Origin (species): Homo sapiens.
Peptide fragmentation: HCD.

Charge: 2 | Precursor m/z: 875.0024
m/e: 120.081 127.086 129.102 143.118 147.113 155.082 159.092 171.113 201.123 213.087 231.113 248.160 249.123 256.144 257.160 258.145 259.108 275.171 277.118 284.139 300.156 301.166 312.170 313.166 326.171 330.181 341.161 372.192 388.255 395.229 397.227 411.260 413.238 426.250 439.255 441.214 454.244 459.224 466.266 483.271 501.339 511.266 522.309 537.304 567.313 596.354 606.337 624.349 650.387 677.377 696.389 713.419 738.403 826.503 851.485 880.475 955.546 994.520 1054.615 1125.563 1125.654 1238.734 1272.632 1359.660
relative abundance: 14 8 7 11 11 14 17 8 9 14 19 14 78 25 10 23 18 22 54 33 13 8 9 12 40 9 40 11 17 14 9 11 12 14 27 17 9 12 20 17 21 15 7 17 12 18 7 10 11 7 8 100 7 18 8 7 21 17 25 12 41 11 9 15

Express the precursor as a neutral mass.
Result 1747.990 Da; calc: (m/z − 1.00728) × 2.

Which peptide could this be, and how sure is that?
GLGPWLAVEIPDLIQK
ID confidence: 99%
Could also be: none in contention

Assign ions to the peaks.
{"y1-H2O": 129.102, "a2": 143.118, "y1": 147.113, "Imm-W": 159.092, "b2": 171.113, "y2-H2O": 257.160, "y2-NH3": 258.145, "y2": 275.171, "AVE internal": 300.156, "IPD internal": 326.171, "GPW internal": 341.161, "y3": 388.255, "PWL internal": 397.227, "LAVE internal": 413.238, "VEIP internal": 439.255, "LGPW internal": 454.244, "a5": 483.271, "y4": 501.339, "b5": 511.266, "PDLIQ internal": 567.313, "a6": 596.354, "b6-H2O": 606.337, "b6": 624.349, "b7-H2O": 677.377, "y6-NH3": 696.389, "y6": 713.419, "y7": 826.503, "y8": 955.546, "y9": 1054.615, "y10": 1125.654, "y11": 1238.734}